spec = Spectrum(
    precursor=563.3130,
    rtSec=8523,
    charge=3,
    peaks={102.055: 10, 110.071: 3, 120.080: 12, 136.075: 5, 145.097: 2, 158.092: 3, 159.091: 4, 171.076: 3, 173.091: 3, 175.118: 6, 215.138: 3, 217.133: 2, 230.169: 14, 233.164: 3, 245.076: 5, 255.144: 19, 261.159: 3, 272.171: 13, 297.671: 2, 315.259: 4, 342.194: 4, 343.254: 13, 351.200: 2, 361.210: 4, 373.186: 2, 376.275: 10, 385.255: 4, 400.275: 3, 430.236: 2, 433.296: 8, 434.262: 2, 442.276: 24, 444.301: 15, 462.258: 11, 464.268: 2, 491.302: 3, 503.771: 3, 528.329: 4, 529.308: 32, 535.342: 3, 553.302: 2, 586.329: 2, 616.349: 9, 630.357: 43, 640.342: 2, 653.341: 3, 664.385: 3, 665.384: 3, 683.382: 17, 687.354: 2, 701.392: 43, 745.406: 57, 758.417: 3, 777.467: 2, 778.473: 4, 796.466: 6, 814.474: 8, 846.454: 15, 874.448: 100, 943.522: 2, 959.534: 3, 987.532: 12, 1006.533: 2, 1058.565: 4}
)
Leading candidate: [TMT6plex]-ITWDELATSGLPR - 0.99
Modified residues: a TMT 6/10/11-plex tag on the N-terminus | Elemental formula: C73[13C]4H123N18[15N]O23 | Monoisotopic mass: 1686.9144 Da | Precursor error: +1.7 ppm | Share of listed intensity explained: 79% | Backbone bonds with an ion: 11 of 12 | Source protein: Short chain dehydrogenase/reductase family 39U member 1 (SDR39U1, A0ABI7Y8B1) | Protein's organism: Felis catus | Order not shown by the fragments: W3-D4
Fragment assignments: 874.45 is b5 | 745.41 is b4 | 630.36 is y6 | 701.39 is y7 | 529.31 is y5 | 442.28 is y4 | 255.14 is y2-NH3 | 683.38 is y7-H2O | 846.45 is a5 | 444.30 is b2 | 230.17 is intact tag | 272.17 is y2 | 343.25 is b1 | 987.53 is b6 | 102.06 is immonium E | 814.47 is y8 | 175.12 is y1 | 796.47 is y8-H2O | 245.08 is int. DE | 159.09 is immonium W | 315.26 is a1 | 1058.57 is b7 | 342.19 is y7-H2O++ | 385.26 is y3 | 959.53 is a6 | 173.09 is int. AT | 158.09 is y1-NH3 | 351.20 is y7++ | 943.52 is y9 | 145.10 is int. AT-CO

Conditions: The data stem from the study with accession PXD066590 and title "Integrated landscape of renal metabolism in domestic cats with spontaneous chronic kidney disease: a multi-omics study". The sample was sourced from Felis catus. Conditions of this sample: material: kidney cortex. Proteins were cut into peptides with trypsin. Mass spectrometer: Orbitrap Fusion Lumos.